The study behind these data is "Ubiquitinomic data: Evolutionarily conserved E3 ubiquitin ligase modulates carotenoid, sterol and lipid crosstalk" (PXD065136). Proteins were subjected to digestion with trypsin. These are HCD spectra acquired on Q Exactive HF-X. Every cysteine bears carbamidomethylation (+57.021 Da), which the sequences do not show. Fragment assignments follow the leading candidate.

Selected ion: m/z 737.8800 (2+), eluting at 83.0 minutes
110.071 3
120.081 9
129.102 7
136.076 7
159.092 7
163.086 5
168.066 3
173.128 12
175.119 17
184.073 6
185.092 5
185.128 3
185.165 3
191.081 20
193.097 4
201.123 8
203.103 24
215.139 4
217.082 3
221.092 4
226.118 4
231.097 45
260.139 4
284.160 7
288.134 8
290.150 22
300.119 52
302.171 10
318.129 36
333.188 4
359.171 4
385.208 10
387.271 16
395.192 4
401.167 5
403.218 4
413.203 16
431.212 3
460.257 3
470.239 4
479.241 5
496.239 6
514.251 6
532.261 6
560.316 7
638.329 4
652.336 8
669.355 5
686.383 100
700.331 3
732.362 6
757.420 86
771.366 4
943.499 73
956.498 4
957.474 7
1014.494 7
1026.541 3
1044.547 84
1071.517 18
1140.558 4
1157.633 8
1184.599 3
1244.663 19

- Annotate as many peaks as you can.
  - immonium W, 159.092
- internal SI-CO, 173.128
- y1, 175.119
- internal PS, 185.092
- internal SI, 201.123
- a2, 203.103
- internal IT, 215.139
- internal ES, 217.082
- b2, 231.097
- internal TW-CO, 260.139
- internal SIT-H2O, 284.160
- internal TW, 288.134
- b3-H2O, 300.119
- internal SIT, 302.171
- b3, 318.129
- internal TWA, 359.171
- y3, 387.271
- a4, 403.218
- b4-H2O, 413.203
- b4, 431.212
- b5-H2O, 514.251
- b5, 532.261
- y6-NH3, 669.355
- y6, 686.383
- b6-H2O, 700.331
- y7, 757.420
- b7-H2O, 771.366
- y8, 943.499
- y9-H2O, 1026.541
- y9, 1044.547
- y10, 1157.633
- y11, 1244.663

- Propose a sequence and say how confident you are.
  {"TESITWAPSDVIR": "confident, 99%"}